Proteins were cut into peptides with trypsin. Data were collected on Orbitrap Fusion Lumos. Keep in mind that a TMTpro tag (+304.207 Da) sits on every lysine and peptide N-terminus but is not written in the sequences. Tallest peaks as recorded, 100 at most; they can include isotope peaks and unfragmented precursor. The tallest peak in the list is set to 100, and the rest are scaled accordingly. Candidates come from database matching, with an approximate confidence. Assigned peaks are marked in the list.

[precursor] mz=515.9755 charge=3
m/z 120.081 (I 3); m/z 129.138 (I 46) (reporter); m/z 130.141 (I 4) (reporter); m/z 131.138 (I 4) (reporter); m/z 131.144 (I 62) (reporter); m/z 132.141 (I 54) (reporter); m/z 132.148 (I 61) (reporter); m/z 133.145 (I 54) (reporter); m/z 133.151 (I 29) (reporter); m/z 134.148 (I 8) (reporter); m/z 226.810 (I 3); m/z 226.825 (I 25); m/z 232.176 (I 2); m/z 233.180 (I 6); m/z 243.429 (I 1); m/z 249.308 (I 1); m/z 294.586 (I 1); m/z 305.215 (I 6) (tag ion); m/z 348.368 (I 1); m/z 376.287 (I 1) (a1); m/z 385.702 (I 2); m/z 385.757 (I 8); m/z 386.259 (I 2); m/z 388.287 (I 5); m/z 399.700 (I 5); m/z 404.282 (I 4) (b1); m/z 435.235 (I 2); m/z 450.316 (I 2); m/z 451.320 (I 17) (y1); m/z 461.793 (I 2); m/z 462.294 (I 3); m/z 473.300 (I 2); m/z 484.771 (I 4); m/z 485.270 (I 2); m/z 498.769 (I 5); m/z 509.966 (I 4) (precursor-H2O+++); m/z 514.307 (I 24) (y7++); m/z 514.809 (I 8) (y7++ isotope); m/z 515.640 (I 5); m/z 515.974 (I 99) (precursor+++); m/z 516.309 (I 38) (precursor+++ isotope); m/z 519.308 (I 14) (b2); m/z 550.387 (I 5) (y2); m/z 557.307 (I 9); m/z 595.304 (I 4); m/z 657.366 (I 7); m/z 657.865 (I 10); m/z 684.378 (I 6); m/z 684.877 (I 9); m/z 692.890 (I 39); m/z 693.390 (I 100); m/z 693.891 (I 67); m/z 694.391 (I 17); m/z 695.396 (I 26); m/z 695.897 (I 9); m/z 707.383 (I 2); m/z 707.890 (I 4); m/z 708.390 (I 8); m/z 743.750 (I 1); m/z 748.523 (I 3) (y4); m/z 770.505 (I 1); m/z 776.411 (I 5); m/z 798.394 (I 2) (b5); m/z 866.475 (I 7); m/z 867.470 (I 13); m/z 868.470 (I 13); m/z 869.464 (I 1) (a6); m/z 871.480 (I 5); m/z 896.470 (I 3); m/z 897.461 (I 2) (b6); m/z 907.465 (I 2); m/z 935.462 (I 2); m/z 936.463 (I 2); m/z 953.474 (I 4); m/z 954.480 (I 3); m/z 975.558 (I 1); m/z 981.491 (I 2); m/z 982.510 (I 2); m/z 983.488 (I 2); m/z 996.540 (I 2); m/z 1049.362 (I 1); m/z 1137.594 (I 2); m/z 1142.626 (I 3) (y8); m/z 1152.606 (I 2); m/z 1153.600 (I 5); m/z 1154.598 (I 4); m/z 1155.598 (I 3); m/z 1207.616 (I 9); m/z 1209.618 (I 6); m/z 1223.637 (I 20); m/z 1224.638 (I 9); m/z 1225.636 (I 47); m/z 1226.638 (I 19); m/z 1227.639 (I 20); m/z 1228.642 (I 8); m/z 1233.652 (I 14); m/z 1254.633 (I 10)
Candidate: VDGAEVVVK + a sodium ion in place of a proton (+21.982 Da) (site open) 40%